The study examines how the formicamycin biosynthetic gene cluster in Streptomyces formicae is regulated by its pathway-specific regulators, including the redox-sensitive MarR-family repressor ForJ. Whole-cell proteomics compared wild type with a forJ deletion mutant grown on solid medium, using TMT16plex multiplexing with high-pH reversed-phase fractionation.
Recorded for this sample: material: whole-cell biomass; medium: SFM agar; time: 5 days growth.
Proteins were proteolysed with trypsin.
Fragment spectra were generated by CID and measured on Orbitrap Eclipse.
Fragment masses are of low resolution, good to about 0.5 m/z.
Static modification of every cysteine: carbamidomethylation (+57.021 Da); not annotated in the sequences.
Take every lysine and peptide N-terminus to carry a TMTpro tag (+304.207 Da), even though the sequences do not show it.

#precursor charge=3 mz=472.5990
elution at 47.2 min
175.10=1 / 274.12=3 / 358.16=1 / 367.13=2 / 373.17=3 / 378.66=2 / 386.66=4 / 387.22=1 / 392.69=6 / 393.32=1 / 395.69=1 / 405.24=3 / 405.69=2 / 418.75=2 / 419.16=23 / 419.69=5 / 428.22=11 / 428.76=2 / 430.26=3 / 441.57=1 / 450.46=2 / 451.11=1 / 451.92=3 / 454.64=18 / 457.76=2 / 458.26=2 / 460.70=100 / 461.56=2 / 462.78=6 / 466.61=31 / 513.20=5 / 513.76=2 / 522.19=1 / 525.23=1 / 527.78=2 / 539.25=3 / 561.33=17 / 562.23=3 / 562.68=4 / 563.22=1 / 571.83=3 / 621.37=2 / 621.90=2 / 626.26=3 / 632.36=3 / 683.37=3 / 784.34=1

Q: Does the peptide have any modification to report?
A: No.

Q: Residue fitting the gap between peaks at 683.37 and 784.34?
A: The match is threonine (T): gap 100.97, residue mass 101.05.

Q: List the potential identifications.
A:
  YASGTASTVVR (99%)

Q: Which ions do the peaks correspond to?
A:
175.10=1 unassigned / 274.12=3 y_2 / 358.16=1 unassigned / 367.13=2 unassigned / 373.17=3 y_3 / 378.66=2 unassigned / 386.66=4 y_8-H2O²⁺ / 387.22=1 unassigned / 392.69=6 b_5²⁺ / 393.32=1 unassigned / 395.69=1 unassigned / 405.24=3 unassigned / 405.69=2 unassigned / 418.75=2 unassigned / 419.16=23 b_6-H2O²⁺ / 419.69=5 unassigned / 428.22=11 b_6²⁺ / 428.76=2 unassigned / 430.26=3 y_9-H2O²⁺ / 441.57=1 unassigned / 450.46=2 unassigned / 451.11=1 unassigned / 451.92=3 unassigned / 454.64=18 unassigned / 457.76=2 unassigned / 458.26=2 unassigned / 460.70=100 unassigned / 461.56=2 unassigned / 462.78=6 b_7-H2O²⁺ / 466.61=31 precursor-H2O³⁺ / 513.20=5 b_8-H2O²⁺ / 513.76=2 unassigned / 522.19=1 unassigned / 525.23=1 unassigned / 527.78=2 unassigned / 539.25=3 b_2 / 561.33=17 y_5 / 562.23=3 y_5 M+1 / 562.68=4 unassigned / 563.22=1 unassigned / 571.83=3 b_9²⁺ / 621.37=2 b_10²⁺ / 621.90=2 unassigned / 626.26=3 b_3 / 632.36=3 y_6 / 683.37=3 b_4 / 784.34=1 b_5

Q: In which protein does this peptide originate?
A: Nucleoside triphosphate pyrophosphatase (KY5_5059c, A0A291QEY5), residues 122 to 132.

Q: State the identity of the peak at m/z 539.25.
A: The peak at m/z 539.25 is the ion b_2, which here means the first 2 residues (YA), charge 1+.

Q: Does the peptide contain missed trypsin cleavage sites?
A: No, none.